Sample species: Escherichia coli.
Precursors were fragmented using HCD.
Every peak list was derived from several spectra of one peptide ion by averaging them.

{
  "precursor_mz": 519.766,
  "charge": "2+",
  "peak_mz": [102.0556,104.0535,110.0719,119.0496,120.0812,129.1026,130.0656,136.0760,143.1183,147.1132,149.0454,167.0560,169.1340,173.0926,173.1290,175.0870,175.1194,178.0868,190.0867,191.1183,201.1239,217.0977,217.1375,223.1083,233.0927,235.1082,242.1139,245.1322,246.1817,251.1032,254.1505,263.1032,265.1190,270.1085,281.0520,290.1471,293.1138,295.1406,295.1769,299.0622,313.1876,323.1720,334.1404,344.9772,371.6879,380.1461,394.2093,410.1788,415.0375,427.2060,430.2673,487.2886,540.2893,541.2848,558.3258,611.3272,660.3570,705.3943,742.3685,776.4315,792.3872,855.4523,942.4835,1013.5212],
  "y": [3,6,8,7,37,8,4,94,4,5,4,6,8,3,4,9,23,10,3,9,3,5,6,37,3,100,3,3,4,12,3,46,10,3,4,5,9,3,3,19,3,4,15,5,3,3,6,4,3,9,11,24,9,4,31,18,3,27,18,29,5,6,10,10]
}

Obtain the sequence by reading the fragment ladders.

The precursor has m/z 519.766 and charge 2+, which gives a neutral mass of 1037.517 Da.

In the y series, reading runs from the C-terminus and begins at water plus a proton (19.018):
y1 147.1132: +128.0954 = K
y2 246.1817: +99.0685 = V
y4 430.2673: +184.0856 = a gap (could be P + S, in either order)
y5 487.2886: +57.0213 = G
y6 558.3258: +71.0372 = A
y7 705.3943: +147.0685 = F
y8 776.4315: +71.0372 = A
What is left from the last y ion to MH+: 262.09 = a gap (could be D + F, or M + M, in either order)

Reading from the N-terminal end, the b series starts at a proton (1.007):
b2 263.1032: +262.0959 = a gap (could be D + F, or M + M, in either order)
b3 334.1404: +71.0372 = A

So far the sequence reads <262.0959>AFAG<184.0856>VK, with masses in place of the unread parts.

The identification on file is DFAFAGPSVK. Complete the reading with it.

262.0959: DF, 262.095 by calculation
184.0856: PS, 184.085 by calculation
The whole peptide comes to 1037.518 Da, against 1037.517 measured.

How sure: very strong
Peak annotations: [(147.1132, "y1+"), (246.1817, "y2+"), (430.2673, "y4+"), (487.2886, "y5+"), (558.3258, "y6+"), (705.3943, "y7+"), (776.4315, "y8+"), (263.1032, "b2+"), (334.1404, "b3+"), (129.1026, "y1-H2O+"), (235.1082, "a2+"), (242.1139, "GPS internal"), (290.1471, "AFA internal"), (120.0812, "immonium F")]